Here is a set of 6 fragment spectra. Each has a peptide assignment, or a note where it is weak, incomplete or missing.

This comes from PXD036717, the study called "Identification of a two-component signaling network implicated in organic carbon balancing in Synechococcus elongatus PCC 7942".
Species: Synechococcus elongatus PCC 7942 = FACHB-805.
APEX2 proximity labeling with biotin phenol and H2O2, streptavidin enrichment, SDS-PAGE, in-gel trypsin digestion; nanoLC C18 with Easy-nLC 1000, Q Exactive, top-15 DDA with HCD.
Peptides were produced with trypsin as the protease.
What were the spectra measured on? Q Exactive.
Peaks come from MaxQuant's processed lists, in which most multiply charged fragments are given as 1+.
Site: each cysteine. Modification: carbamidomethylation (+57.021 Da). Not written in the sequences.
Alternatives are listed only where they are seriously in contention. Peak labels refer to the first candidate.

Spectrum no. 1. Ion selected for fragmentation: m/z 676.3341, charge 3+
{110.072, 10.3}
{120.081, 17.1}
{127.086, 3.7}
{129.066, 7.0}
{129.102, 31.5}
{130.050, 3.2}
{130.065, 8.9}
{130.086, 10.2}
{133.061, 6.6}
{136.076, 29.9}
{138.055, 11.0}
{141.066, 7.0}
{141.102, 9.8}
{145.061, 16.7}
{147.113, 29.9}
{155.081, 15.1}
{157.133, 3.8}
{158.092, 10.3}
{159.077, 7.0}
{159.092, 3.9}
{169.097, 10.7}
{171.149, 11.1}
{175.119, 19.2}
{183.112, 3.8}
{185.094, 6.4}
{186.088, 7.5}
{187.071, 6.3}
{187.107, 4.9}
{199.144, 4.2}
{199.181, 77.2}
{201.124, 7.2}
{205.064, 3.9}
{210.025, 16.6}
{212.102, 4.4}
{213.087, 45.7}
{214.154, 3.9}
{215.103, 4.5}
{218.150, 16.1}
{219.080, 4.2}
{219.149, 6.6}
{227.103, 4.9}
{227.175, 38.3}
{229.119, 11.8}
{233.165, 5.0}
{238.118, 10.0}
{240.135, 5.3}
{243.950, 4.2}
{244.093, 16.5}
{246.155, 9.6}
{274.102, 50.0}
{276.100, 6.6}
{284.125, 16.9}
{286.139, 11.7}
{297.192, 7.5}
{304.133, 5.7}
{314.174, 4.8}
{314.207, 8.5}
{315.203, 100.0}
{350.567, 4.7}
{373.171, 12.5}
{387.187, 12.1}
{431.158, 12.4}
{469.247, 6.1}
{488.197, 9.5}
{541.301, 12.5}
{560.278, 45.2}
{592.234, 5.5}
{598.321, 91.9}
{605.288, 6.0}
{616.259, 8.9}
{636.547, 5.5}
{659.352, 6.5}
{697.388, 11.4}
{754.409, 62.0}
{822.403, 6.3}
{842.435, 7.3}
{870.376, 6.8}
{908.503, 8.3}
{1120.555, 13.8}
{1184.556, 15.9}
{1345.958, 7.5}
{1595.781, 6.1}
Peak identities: 147.113 y_1 | 218.150 y_2 | 315.203 y_3 | 541.301 y_5 | 598.321 y_6 | 697.388 y_7 | 754.409 y_8 | 1184.556 y_12 | 227.175 b_2 | 314.207 b_3 | 129.102 y_1-H2O | 130.086 y_1-NH3 | 201.124 y_2-NH3 | 297.192 y_3-H2O | 199.181 a_2 | 127.086 internal GP-CO | 141.102 internal PA-CO | 145.061 internal SG | 155.081 internal GP | 159.077 internal GE-CO | 169.097 internal PA | 185.094 internal PD-CO | 187.071 internal GE | 187.107 internal VD-CO | 205.064 internal M[Oxidation]G | 213.087 internal PD | 215.103 internal VD | 219.080 internal AM[Oxidation] | 227.103 internal PE | 229.119 internal EV | 244.093 internal DQ | 274.102 internal SGE | 276.100 internal AM[Oxidation]G | 284.125 internal PDA | 286.139 internal GEV | 304.133 internal M[Oxidation]GV | 373.171 internal SGEV | 387.187 internal LSGE | 431.158 internal PDAM[Oxidation]
Top candidate: ILSGEVDQPDAM[Oxidation]GVGPEPAK at M+1 - 98%
Measured neutral mass: 2025.980 Da (M+1 peak)

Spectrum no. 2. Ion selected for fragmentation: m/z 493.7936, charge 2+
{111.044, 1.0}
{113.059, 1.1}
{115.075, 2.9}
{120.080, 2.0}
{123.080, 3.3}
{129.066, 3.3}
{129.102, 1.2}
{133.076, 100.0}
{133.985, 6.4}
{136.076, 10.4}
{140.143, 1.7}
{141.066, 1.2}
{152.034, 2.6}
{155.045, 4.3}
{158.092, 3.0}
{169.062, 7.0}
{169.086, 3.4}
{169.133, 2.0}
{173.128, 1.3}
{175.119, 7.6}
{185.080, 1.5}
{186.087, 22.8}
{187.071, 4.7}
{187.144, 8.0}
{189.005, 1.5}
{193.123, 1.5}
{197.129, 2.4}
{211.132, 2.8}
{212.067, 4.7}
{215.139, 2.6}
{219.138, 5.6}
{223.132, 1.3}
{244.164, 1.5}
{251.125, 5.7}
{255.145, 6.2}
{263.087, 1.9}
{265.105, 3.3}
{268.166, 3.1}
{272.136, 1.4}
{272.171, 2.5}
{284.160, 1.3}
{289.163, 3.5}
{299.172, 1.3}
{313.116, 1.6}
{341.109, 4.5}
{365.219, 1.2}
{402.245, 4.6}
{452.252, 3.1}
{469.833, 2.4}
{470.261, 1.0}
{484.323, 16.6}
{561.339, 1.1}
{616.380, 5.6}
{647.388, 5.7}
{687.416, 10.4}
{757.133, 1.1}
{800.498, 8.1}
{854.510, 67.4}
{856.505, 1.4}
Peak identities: 175.119 y_1 | 289.163 y_3 | 402.245 y_4 | 616.380 y_6 | 687.416 y_7 | 800.498 y_8 | 186.087 b_2 | 299.172 b_3 | 272.136 y_3-NH3 | 169.062 b_2-NH3 | 158.092 a_2
Top candidate: GQIATLLGGR at M+1 - 99%
Measured neutral mass: 985.573 Da (M+1 peak)

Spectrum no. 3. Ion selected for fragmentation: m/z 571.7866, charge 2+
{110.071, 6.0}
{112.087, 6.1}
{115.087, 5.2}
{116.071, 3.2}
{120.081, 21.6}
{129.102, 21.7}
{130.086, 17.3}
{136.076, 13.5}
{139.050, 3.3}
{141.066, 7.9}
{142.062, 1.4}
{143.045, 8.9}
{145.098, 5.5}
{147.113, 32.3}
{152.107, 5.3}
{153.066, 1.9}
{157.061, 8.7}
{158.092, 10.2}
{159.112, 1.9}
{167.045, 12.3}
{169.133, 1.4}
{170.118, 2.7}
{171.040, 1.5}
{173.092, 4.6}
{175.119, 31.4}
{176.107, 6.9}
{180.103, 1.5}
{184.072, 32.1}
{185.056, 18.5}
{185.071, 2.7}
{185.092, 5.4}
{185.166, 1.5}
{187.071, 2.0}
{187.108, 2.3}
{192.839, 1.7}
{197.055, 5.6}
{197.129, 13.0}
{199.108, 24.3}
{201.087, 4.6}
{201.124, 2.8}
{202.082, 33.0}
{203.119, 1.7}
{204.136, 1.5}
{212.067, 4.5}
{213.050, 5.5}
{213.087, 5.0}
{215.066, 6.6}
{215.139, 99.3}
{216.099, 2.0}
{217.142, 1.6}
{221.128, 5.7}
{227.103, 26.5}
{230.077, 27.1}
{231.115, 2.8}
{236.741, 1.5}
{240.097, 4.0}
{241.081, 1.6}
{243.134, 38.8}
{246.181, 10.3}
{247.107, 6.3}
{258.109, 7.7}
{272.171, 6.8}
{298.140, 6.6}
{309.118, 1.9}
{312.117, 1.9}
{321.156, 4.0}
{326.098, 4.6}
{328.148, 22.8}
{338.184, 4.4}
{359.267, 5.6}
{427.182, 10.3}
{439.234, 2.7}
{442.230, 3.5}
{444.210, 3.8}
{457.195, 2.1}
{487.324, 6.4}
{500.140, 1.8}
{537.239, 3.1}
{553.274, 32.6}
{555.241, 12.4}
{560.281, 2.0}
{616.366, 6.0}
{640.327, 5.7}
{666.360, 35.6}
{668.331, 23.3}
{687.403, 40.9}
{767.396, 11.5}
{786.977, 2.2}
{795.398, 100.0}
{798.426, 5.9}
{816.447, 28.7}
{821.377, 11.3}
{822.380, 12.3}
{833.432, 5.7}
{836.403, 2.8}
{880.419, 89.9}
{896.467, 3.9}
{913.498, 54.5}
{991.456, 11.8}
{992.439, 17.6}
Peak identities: 147.113 y_1 | 246.181 y_2 | 359.267 y_3 | 487.324 y_4 | 616.366 y_5 | 687.403 y_6 | 816.447 y_7 | 913.498 y_8 | 230.077 b_2 | 129.102 y_1-H2O | 130.086 y_1-NH3 | 896.467 y_8-NH3 | 212.067 b_2-H2O | 213.050 b_2-NH3 | 309.118 b_3-H2O | 202.082 a_2 | 298.140 internal PEA | 427.182 internal PEAQ[Deamidated] | 442.230 internal AQ[Deamidated]QL | 555.241 internal PEAQ[Deamidated]Q
Top candidate: NDPEAQ[Deamidated]QLVK - 95%
Mass error: -2.5 ppm
Measured neutral mass: 1141.559 Da

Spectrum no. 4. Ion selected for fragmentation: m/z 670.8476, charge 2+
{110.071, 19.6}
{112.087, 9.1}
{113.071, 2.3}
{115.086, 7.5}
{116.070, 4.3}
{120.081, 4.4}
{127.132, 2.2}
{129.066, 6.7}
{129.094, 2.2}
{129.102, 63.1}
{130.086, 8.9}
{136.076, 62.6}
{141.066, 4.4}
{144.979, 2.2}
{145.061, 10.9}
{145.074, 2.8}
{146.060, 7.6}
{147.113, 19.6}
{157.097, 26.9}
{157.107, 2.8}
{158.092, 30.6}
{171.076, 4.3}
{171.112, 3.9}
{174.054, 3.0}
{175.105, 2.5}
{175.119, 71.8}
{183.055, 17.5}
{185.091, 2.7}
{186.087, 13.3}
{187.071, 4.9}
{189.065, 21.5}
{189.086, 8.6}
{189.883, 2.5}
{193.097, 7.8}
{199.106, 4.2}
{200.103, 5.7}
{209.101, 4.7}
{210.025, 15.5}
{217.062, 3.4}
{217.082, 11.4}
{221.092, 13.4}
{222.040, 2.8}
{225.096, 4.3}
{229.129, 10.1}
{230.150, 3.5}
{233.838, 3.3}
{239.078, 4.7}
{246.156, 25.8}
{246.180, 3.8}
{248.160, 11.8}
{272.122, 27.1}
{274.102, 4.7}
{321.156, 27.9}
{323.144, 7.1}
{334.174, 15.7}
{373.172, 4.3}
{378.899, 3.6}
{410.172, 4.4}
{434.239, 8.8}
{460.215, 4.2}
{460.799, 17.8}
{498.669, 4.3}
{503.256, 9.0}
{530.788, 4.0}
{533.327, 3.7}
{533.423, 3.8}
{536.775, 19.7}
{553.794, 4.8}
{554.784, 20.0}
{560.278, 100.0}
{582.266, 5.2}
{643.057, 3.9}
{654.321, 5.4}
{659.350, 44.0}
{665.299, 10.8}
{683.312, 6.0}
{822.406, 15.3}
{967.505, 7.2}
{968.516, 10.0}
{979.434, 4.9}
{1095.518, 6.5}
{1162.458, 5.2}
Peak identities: 147.113 y_1 | 248.160 y_2 | 533.327 y_5 | 967.505 y_9 | 157.097 b_2 | 272.122 b_3 | 373.172 b_4 | 979.434 b_10 | 130.086 y_1-NH3 | 230.150 y_2-H2O | 129.102 a_2 | 110.071 immonium H | 968.516 y_9 13C
Top candidate: GVDTPEHAATLTK at M+1 - 70%; something else - 30%
Measured neutral mass: 1339.681 Da (M+1 peak)

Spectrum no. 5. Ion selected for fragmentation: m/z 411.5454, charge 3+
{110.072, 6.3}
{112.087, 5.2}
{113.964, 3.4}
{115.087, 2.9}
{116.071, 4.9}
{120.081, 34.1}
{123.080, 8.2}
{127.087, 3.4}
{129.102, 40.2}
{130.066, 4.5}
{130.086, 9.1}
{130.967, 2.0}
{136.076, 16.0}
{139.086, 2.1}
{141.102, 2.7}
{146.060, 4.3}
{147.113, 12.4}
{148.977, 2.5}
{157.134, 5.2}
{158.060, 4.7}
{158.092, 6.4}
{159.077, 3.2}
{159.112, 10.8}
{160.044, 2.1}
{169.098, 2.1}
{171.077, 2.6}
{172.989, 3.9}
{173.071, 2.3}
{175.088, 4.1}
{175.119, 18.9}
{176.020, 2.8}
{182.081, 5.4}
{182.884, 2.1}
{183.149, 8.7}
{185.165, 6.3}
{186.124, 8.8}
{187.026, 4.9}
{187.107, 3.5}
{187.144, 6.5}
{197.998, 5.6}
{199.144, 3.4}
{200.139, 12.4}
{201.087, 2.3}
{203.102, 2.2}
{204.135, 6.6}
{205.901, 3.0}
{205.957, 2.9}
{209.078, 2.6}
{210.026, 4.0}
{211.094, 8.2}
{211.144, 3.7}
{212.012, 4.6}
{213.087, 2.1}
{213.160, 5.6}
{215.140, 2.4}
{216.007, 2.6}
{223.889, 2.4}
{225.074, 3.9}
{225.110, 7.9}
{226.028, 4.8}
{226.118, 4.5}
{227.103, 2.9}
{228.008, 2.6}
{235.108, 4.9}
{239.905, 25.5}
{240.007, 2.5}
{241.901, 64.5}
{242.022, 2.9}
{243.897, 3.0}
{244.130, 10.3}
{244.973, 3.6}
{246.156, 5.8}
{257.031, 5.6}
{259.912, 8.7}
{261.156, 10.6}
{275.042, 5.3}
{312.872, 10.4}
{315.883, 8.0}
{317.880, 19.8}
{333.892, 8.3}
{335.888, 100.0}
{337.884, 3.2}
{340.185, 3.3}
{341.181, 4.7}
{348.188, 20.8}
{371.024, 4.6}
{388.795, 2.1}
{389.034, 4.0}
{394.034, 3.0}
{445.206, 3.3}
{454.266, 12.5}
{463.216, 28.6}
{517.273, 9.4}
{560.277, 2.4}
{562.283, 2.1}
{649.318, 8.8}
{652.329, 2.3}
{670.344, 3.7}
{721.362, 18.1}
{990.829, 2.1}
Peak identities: 147.113 y_1 | 204.135 y_2 | 261.156 y_3 | 348.188 y_4 | 463.216 y_5 | 562.283 y_6 | 649.318 y_7 | 244.130 b_2 | 341.181 b_3 | 454.266 b_4 | 670.344 b_6 | 129.102 y_1-H2O | 130.086 y_1-NH3 | 186.124 y_2-H2O | 187.107 y_2-NH3 | 445.206 y_5-H2O | 226.118 b_2-H2O | 227.103 b_2-NH3 | 652.329 b_6-H2O
Top candidate: KDPLESVDSGGK at M+1 - 99%
Measured neutral mass: 1231.614 Da (M+1 peak)

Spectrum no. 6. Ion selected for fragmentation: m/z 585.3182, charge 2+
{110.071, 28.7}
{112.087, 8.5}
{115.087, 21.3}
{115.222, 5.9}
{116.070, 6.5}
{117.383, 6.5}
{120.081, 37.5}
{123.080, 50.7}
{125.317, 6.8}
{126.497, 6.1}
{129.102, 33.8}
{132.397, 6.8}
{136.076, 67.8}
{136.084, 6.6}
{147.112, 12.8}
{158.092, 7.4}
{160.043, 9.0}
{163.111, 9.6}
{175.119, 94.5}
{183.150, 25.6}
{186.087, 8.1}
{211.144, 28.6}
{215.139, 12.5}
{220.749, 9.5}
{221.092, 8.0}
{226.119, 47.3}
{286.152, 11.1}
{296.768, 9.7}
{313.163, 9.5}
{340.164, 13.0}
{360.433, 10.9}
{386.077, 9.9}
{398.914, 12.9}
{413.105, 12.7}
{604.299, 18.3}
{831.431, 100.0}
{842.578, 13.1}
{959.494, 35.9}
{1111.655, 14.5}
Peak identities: 175.119 y_1 | 604.299 y_5 | 831.431 y_7 | 959.494 y_8 | 211.144 b_2 | 158.092 y_1-NH3 | 286.152 y_2-NH3 | 183.150 a_2 | 340.164 internal PQN | 112.087 immonium R-NH3
Top candidate: LPQNLTQ[Deamidated]AQR - 45%; LPQNLTQAQ[Deamidated]R - 20%; something else - 35%
Localization is not certain.
Measured neutral mass: 1168.622 Da